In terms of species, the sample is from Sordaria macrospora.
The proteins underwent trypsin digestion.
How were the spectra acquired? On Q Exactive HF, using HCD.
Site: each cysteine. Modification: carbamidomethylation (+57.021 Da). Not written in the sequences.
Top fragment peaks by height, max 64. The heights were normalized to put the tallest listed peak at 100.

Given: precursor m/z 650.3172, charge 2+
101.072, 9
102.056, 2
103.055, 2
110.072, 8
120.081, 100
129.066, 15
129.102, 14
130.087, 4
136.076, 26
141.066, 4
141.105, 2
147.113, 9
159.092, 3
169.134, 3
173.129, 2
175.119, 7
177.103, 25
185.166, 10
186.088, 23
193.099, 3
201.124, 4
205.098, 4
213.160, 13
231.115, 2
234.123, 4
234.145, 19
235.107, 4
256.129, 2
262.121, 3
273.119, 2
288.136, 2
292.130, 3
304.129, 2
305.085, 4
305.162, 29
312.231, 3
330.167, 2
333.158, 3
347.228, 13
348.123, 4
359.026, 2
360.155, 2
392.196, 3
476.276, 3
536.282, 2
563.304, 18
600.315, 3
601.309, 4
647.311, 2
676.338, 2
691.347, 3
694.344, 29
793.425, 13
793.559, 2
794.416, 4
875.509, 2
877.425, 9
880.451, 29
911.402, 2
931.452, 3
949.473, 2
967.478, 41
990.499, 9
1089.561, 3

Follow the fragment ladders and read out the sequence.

Precursor: m/z 650.3172; charge: 2+; neutral mass: 1298.620 Da.

y ions: C-terminus first, starting mass water plus a proton (19.018):
y1 147.113: +128.095 = K
y2 234.145: +87.032 = S
y3 347.228: +113.083 = L/I
y4 476.276: +129.048 = E
y5 563.304: +87.028 = S
y6 694.344: +131.040 = M
y7 793.425: +99.081 = V
y8 880.451: +87.026 = S
y9 967.478: +87.027 = S
Delta mass, final y ion to intact peptide (MH+): 332.15 = an open gap

For the b series, read from the N-terminus and start from a proton (1.007):
b ion 129.066: +128.059 = tentatively Q, or A + G, order unknown
b ion 186.088: +57.022 = G
b ion 333.158: +147.070 = F

Result: [128.059 Da]GFSSVMSELSK, incomplete where a mass is shown. L = Leu or Ile.

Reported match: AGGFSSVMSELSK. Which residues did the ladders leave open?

AG weighs 128.059, for the gap of 128.059.
Whole peptide: calculated 1298.618 Da, measured 1298.620.

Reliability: 99%
Assignments:
F immonium	120.081
y9	967.478
y6	694.344
y8	880.451
a4	305.162
int(GF-28)	177.103
b3	186.088
y2	234.145
y5	563.304
b2	129.066
y1-18	129.102
y3	347.228
y7	793.425
y1	147.113
a2	101.072
int(FS)	235.107
int(GF)	205.098
int(LS)	201.124
int(MSE)	348.123
y1-17	130.087
int(GFS)	292.130
y4	476.276
b4	333.158
int(GGF)	262.121
int(SEL)	330.167
y9-18	949.473
E immonium	102.056
int(LS-28)	173.129
y6-18	676.338
int(VM)	231.115